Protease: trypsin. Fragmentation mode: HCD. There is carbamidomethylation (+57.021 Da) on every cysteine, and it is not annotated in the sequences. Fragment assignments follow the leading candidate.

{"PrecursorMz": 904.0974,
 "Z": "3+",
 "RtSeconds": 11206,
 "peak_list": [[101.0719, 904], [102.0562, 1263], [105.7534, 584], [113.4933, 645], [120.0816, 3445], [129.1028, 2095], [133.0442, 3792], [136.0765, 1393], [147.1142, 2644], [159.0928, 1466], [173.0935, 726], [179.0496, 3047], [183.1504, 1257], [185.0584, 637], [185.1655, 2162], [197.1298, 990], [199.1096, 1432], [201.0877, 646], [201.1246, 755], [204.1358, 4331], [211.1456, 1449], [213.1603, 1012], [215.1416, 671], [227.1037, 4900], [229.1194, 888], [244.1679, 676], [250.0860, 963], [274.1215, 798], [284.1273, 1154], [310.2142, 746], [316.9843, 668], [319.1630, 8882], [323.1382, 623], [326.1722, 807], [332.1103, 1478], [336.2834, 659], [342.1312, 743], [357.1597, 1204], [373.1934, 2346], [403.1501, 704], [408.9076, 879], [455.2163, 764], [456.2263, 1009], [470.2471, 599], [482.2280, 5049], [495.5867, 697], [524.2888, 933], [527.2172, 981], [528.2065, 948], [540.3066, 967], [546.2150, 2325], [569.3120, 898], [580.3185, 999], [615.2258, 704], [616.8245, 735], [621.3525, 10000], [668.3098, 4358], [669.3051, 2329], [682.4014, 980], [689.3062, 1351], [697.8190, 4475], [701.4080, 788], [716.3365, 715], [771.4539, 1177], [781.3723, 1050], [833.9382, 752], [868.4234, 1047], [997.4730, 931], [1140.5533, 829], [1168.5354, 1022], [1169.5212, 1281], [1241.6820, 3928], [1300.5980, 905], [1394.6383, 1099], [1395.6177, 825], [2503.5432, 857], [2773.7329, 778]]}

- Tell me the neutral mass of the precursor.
  Take the m/z, subtract 1.00728, multiply what remains by 3, and you get 2709.270 Da.

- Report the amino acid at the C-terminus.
  Lysine (K).

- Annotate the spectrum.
  147.1142: y1 +K, 204.1358: y2 +G, 319.1630: y3 +N[Deamidated], 482.2280: y4 +Y, 668.3098: y5 +W, 868.4234: y7 +SI, 997.4730: y8 +E, 1168.5354: y10 +GN, 1394.6383: y12 +PE, 697.8190: y12++, 213.1603: b2 +LV, 373.1934: b3 +C, 771.4539: b7, 129.1028: y1-H2O, 689.3062: y12-NH3++, 569.3120: b5-H2O, 682.4014: b6-H2O, 185.1655: a2, 284.1273: PEG internal, 332.1103: TDD internal, 342.1312: DPE internal, 403.1501: ATDD internal, 527.2172: PEGNE internal, 102.0562: immonium E, 133.0442: immonium C(cam), 136.0765: immonium Y, 159.0928: immonium W

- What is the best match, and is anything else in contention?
  LVCLTLATDDVDPEGNESIWYN[Deamidated]GK (99%)

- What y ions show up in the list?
  y1, y2, y3, y4, y5, y7, y8, y10 and y12.

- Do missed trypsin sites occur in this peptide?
  No.